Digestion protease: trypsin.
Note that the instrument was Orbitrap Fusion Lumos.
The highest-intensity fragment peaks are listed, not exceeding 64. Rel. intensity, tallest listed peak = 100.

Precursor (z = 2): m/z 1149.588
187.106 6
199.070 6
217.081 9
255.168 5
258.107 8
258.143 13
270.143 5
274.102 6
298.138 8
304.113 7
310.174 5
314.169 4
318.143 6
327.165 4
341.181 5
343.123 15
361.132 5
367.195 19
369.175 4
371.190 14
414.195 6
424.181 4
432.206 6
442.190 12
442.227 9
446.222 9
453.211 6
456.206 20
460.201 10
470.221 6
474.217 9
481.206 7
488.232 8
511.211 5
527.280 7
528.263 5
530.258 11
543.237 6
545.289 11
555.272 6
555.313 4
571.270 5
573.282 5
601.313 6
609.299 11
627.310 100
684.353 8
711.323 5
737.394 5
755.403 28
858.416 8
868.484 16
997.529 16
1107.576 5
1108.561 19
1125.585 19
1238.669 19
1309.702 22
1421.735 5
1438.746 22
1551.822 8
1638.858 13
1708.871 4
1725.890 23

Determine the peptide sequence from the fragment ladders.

The precursor ion at m/z 1149.588 carries charge 2+, so its neutral mass is 2297.161 Da.

The y-ion series, read from the C-terminus, with a start of 19.018 (water plus a proton):
y2 310.174: +291.156 = perhaps K + Y (order unknown)
y3 367.195: +57.021 = G
y4 530.258: +163.063 = Y
y5 627.310: +97.052 = P
y6 755.403: +128.093 = K
y7 868.484: +113.081 = L/I
y8 997.529: +129.045 = E
y9 1125.585: +128.056 = Q
y10 1238.669: +113.084 = L/I
y11 1309.702: +71.033 = A
y12 1438.746: +129.044 = E
y13 1551.822: +113.076 = L/I
y14 1638.858: +87.036 = S
y15 1725.890: +87.032 = S
Gap from the last y ion to MH+: 572.28 = an unresolved gap

b series read N-terminus first; origin at a proton (1.007):
b? 187.106: +186.099 = perhaps W, or S + V (order unknown)
b? 460.201: +273.095 = perhaps C(+57.02) + L/I, or S + W (order unknown)
b? 573.282: +113.081 = L/I

So far the sequence reads [186.099][273.095]LSSLEALQELKPYG[291.156], with masses in place of the unread parts. L = Leu or Ile.

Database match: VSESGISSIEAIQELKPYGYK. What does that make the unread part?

186.099 = VS (calculated 186.100)
273.095 = ESG (calculated 273.096)
291.156 = YK (calculated 291.158)
Calculated mass 2297.179 Da; observed 2297.161 Da.

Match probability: 0.99
Interpreted peaks: 627.31 is y5, 755.40 is y6, 1725.89 is y15, 1438.75 is y12, 1309.70 is y11, 1108.56 is y9-NH3, 367.20 is y3, 1238.67 is y10, 1125.59 is y9, 997.53 is y8, 868.48 is y7, 371.19 is int(IQE), 1638.86 is y14, 258.14 is int(SGI), 442.19 is b5-H2O, 545.29 is a6, 530.26 is y4, 460.20 is b5, 217.08 is int(SE), 442.23 is int(EAIQ), 1551.82 is y13, 298.14 is b3-H2O, 258.11 is int(QE), 304.11 is int(SES), 481.21 is int(PYGY), 187.11 is b2, 318.14 is int(PYG), 432.21 is a5, 199.07 is int(SE-H2O), 555.27 is b6-H2O, 274.10 is int(ESG), 573.28 is b6, 1421.74 is y12-NH3, 1107.58 is y9-H2O, 310.17 is y2, 361.13 is int(SESG), 314.17 is int(IEA), 1708.87 is y15-NH3